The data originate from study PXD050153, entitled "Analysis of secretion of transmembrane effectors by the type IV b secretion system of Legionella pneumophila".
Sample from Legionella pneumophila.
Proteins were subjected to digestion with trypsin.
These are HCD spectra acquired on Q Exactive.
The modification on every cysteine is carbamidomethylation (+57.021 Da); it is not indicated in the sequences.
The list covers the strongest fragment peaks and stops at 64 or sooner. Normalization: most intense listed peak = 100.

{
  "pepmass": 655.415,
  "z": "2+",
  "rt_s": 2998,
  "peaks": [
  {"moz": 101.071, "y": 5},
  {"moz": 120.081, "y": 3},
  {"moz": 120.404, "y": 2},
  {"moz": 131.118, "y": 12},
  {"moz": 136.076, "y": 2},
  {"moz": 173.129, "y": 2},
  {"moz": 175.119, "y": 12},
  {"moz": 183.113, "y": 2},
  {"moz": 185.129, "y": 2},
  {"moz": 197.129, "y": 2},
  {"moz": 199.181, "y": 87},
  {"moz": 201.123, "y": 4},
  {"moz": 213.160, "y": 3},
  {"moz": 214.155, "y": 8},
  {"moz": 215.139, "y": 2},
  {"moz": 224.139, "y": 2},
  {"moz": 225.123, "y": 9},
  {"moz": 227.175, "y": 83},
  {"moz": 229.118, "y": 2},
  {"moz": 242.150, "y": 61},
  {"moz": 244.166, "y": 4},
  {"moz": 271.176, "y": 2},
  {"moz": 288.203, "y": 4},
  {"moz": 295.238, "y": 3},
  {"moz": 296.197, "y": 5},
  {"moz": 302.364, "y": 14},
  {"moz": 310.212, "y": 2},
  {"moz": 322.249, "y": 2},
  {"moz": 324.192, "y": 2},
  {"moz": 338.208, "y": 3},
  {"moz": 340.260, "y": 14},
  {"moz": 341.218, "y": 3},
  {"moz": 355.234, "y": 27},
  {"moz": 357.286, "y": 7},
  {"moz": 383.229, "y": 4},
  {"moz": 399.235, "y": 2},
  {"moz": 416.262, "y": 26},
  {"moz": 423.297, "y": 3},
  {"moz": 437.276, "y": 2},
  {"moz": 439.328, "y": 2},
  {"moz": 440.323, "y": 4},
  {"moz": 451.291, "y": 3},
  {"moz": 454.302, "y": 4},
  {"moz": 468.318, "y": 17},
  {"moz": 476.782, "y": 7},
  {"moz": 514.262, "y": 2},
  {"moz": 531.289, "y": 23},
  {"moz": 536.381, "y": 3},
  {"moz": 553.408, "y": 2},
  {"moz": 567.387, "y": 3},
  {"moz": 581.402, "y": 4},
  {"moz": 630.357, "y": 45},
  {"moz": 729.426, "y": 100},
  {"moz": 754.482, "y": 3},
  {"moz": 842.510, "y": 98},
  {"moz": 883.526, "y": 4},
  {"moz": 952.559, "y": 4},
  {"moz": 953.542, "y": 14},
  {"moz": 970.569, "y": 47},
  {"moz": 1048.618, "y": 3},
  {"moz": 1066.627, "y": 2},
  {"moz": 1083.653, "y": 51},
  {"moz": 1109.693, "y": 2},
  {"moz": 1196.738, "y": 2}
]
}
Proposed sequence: LILQIVVDQLR (confident)
Monoisotopic mass: 1308.8129 Da; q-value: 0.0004; Precursor neutral mass: 1308.815 Da
Explained peaks: y1 = 175.12; y2 = 288.20; y3 = 416.26; y4 = 531.29; y5 = 630.36; y6 = 729.43; y7 = 842.51; y8 = 970.57; y9 = 1083.65; y10 = 1196.74; b2 = 227.18; b3 = 340.26; b4 = 468.32; b5 = 581.40; y2-NH3 = 271.18; y3-NH3 = 399.24; y4-NH3 = 514.26; y8-H2O = 952.56; y8-NH3 = 953.54; y8-H2O^2 = 476.78; y9-NH3 = 1066.63; b3-H2O = 322.25; b4-NH3 = 451.29; a2 = 199.18; a4 = 440.32; a5 = 553.41; int(IV) = 213.16; int(LQ-CO) = 214.16; int(LQ) = 242.15; int(QIV) = 341.22; int(ILQ) = 355.23; int(LQIV) = 454.30; imm. Q = 101.07